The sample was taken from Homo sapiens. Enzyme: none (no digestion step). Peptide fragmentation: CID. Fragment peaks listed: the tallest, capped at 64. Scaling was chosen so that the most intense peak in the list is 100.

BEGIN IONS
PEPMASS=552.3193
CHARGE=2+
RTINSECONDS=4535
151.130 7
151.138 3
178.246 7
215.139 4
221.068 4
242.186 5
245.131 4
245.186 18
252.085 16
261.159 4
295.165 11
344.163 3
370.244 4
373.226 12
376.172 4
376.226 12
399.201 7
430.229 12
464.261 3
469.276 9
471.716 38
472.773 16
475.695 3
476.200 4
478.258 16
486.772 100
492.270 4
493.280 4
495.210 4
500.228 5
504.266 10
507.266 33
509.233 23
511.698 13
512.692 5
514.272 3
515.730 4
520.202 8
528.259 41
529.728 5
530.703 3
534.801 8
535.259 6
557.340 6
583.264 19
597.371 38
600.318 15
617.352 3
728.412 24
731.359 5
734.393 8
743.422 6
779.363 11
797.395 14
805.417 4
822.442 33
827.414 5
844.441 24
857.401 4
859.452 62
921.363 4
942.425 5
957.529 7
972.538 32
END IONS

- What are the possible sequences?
  KLQNIMMLL 99%

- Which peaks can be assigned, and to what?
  [(245.19, "y(2)"), (376.23, "y(3)"), (507.27, "y(4)"), (734.39, "y(6)"), (242.19, "b(2)"), (370.24, "b(3)"), (597.37, "b(5)"), (728.41, "b(6)"), (859.45, "b(7)"), (430.23, "b(7)²⁺"), (972.54, "b(8)"), (486.77, "b(8)²⁺"), (478.26, "b(8)-NH3²⁺"), (245.13, "internal-IM"), (376.17, "internal-IMM"), (469.28, "internal-LQNI")]

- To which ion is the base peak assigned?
  Identity of m/z 486.772: b(8)²⁺ - the first 8 residues (KLQNIMML), charge 2+.

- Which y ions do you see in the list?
  y2, y3, y4 and y6.

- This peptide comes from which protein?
  Lymphoid-specific helicase (HELLS, Q9NRZ9), residues 559 to 567.